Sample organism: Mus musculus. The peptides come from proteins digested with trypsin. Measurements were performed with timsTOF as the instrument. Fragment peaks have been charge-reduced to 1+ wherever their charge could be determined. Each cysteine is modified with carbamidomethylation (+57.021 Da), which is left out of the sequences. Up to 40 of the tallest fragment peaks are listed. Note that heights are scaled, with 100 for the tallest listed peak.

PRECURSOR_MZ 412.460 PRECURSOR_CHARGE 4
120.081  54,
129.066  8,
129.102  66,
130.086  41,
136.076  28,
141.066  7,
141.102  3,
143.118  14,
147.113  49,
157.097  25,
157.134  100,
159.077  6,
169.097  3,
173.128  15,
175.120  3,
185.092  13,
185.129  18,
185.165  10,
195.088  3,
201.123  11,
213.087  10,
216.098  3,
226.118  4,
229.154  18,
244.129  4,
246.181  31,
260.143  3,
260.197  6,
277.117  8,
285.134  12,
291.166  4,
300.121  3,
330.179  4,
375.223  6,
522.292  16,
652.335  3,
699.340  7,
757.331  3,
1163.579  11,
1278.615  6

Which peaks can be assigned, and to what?
147.113 y1 +K | 246.181 y2 +V | 375.223 y3 +E | 522.292 y4 +F | 330.179 y5²⁺ +H | 1163.579 y9 | 1278.615 y10 +D | 185.129 b2 +AI | 129.102 y1-H2O | 130.086 y1-NH3 | 229.154 y2-NH3 | 157.134 a2 | 157.097 int(SP-CO) | 173.128 int(IS-CO) | 185.092 int(SP) | 201.123 int(IS) | 213.087 int(PD) | 244.129 int(DK) | 277.117 int(FE) | 285.134 int(FH) | 300.121 int(SPD) | 120.081 immonium F

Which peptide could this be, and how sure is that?
- AISPDKDNFHFEVK: 99%

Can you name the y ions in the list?
y1, y2, y3, y4, y5, y9 and y10.

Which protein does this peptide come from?
NAD(P) transhydrogenase, mitochondrial (Nnt, Q61941), residues 398 to 411.

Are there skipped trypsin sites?
The count is 1, after K6.